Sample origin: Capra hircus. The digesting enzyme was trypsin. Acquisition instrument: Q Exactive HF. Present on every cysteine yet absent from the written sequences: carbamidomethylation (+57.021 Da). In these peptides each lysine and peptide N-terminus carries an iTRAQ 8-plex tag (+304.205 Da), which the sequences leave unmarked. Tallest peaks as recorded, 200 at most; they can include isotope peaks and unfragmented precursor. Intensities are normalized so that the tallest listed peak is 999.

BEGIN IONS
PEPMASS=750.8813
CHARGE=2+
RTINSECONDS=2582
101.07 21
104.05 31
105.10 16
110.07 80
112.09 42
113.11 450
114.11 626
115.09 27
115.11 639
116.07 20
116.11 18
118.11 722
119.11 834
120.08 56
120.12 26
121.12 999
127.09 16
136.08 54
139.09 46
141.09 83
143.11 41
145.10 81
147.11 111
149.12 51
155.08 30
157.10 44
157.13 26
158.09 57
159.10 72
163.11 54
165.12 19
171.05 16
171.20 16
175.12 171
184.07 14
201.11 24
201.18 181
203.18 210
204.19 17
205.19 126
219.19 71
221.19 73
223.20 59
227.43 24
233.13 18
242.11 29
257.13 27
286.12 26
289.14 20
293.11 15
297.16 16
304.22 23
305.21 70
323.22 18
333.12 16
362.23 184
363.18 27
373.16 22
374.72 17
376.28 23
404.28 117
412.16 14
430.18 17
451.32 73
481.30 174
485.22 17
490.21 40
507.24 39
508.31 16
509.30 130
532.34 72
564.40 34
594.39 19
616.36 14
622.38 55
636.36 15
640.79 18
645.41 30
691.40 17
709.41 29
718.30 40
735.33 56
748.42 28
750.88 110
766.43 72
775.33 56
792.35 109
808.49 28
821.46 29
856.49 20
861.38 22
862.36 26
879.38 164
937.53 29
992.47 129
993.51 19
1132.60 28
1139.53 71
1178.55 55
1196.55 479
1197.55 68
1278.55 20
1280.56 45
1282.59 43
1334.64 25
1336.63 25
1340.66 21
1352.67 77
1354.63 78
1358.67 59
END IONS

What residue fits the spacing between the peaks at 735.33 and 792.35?
With a residue mass of 57.02, glycine (G) matches the gap of 57.02.

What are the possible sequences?
1. GFLSGPMGSGMR (99%)

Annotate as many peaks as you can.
[(104.05, "M immonium"), (112.09, "R-NH3 immonium"), (113.11, "reporter"), (114.11, "reporter"), (115.11, "reporter"), (116.11, "reporter"), (118.11, "reporter"), (119.11, "reporter"), (120.12, "reporter"), (121.12, "reporter"), (158.09, "y1-NH3"), (175.12, "y1"), (242.11, "int. SGP"), (286.12, "int. GPM"), (289.14, "y2-NH3"), (333.12, "int. MGSG"), (363.18, "y3"), (430.18, "int. PMGSG"), (490.21, "y5-NH3"), (507.24, "y5"), (509.30, "b2"), (594.39, "a3"), (622.38, "b3"), (709.41, "b4"), (718.30, "y7-NH3"), (735.33, "y7"), (748.42, "b5-H2O"), (766.43, "b5"), (775.33, "y8-NH3"), (792.35, "y8"), (861.38, "y9-H2O"), (862.36, "y9-NH3"), (879.38, "y9"), (992.47, "y10"), (1139.53, "y11")]